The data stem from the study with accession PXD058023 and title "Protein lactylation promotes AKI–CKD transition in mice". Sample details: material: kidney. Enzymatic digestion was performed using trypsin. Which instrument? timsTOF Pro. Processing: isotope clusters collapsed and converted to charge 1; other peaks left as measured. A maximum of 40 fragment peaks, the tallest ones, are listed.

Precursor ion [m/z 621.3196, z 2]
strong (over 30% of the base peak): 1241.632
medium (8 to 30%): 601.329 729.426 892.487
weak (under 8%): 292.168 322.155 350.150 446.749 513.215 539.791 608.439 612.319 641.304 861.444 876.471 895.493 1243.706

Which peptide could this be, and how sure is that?
YWYKPEISR
Assignment confidence: confident

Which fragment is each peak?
{"y5-H2O++": 292.168, "a2+": 322.155, "b2+": 350.150, "y7++": 446.749, "b3+": 513.215, "y8++": 539.791, "y5+": 601.329, "prec-H2O++": 612.319, "b4+": 641.304, "y6+": 729.426, "y7+": 892.487, "prec+": 1241.632}

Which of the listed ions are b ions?
b2, b3 and b4.

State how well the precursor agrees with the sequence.
We calculate m/z 621.3193, so the error is +0.5 ppm.